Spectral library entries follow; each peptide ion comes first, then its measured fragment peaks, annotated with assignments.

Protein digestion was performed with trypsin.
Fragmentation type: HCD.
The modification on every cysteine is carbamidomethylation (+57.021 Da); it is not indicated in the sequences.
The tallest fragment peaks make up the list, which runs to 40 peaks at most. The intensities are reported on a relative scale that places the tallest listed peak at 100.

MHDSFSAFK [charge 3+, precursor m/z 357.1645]
	84.081 | 20 <imm. K-NH3>
	86.097 | 17
	103.055 | 3
	104.053 | 6 <imm. M>
	110.072 | 23 <imm. H>
	120.081 | 100 <imm. F>
	129.102 | 20 <y1-H2O>
	130.086 | 17 <y1-NH3>
	131.082 | 5 <internal SA-CO>
	147.113 | 24 <y1>
	157.134 | 2
	159.076 | 3 <internal SA>
	166.061 | 3
	191.118 | 6 <internal AF-CO>
	199.181 | 3
	219.113 | 2 <internal AF>
	235.120 | 2
	235.595 | 3
	241.112 | 2 <a2>
	252.080 | 3
	253.093 | 4 <internal HD>
	269.107 | 15 <b2>
	276.172 | 2 <y2-H2O>
	294.181 | 17 <y2>
	295.624 | 2
	296.152 | 5
	322.114 | 2 <internal HDS-H2O>
	324.146 | 7
	340.125 | 3 <internal HDS>
	365.218 | 7 <y3>
	366.121 | 2 <b3-H2O>
	368.120 | 6
	384.134 | 9 <b3>
	391.234 | 2
	452.251 | 11 <y4>
	453.156 | 4 <b4-H2O>
	471.166 | 8 <b4>
	488.283 | 6
	510.267 | 3
	601.367 | 3
How sure: 99%

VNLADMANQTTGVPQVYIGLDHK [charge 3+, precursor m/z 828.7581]
	175.120 | 7
	197.092 | 11 <b2-NH3>
	198.124 | 9 <internal PQ-CO>
	200.140 | 8 <internal NL-CO>
	201.124 | 6 <internal LD-CO>
	214.119 | 69 <b2>
	226.119 | 34 <internal PQ>
	228.135 | 9 <internal NL>
	229.119 | 14 <internal LD>
	262.151 | 9
	266.161 | 8 <y2-H2O>
	284.172 | 25 <y2>
	299.171 | 7 <internal NLA>
	318.112 | 7 <internal ADM>
	325.188 | 17 <internal VPQ>
	327.202 | 22 <b3>
	353.220 | 7
	399.201 | 8 <y3>
	414.198 | 7 <internal NLAD>
	415.198 | 28 <internal ANQT>
	488.251 | 8 <internal PQVY>
	565.296 | 10
	569.307 | 33 <y5>
	585.320 | 30 <y10^2+>
	682.392 | 21 <y6>
	722.353 | 7
	820.879 | 15
	845.454 | 33 <y7>
	886.468 | 16
	904.463 | 7
	908.438 | 11
	944.524 | 22 <y8>
	1023.522 | 8
	1129.587 | 54
	1151.623 | 9 <y10-H2O>
	1169.634 | 100 <y10>
	1325.724 | 9 <y12>
	1326.731 | 9 <y12 13C>
	1426.775 | 9 <y13>
	1527.817 | 9 <y14>
How sure: 99%

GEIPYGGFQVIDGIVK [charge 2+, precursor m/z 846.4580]
	120.081 | 13 <imm. F>
	129.103 | 12 <y1-H2O>
	130.086 | 10 <y1-NH3>
	136.076 | 36 <imm. Y>
	147.113 | 19 <y1>
	159.077 | 10 <a2>
	175.119 | 13
	187.072 | 28 <b2>
	187.144 | 100
	201.123 | 15
	215.139 | 31
	223.108 | 16
	233.129 | 49
	246.181 | 17 <y2>
	251.102 | 13
	260.197 | 10
	261.124 | 19
	284.160 | 10
	296.197 | 20
	314.207 | 21
	416.288 | 24 <y4>
	531.315 | 12 <y5>
	644.404 | 16 <y6>
	696.879 | 43 <y13^2+>
	706.393 | 21
	743.468 | 10 <y7>
	749.356 | 15
	853.463 | 25
	871.527 | 10 <y8>
	982.507 | 18
	1075.612 | 10 <y10>
	1111.542 | 20
	1132.634 | 50 <y11>
	1152.540 | 24
	1226.572 | 20
	1295.700 | 20 <y12>
	1389.656 | 13
	1392.752 | 37 <y13>
	1476.672 | 38
	1477.672 | 42
How sure: 99%

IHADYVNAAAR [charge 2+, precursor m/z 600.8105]
	84.045 | 9
	84.082 | 11
	86.097 | 30 <imm. L/I>
	102.056 | 8
	110.072 | 79 <imm. H>
	120.081 | 7
	129.102 | 16
	130.087 | 8
	133.043 | 6
	136.076 | 15 <imm. Y>
	138.066 | 6
	147.113 | 12
	166.061 | 73
	173.129 | 32
	175.119 | 18 <y1>
	178.134 | 10
	181.108 | 10 <internal HA-CO>
	201.124 | 13
	209.104 | 20 <internal HA>
	223.156 | 25 <a2>
	234.124 | 32
	251.151 | 94 <b2>
	316.114 | 9
	322.188 | 17 <b3>
	324.130 | 10 <internal HAD>
	342.205 | 5
	437.216 | 12 <b4>
	487.195 | 5 <internal HADY>
	502.273 | 5 <y5>
	544.269 | 52 <y10^2+>
	563.243 | 6
	572.284 | 6
	610.341 | 6
	688.399 | 6
	748.396 | 7
	764.405 | 28 <y7>
	773.406 | 10
	879.434 | 36 <y8>
	950.470 | 100 <y9>
	1001.533 | 11
How sure: 99%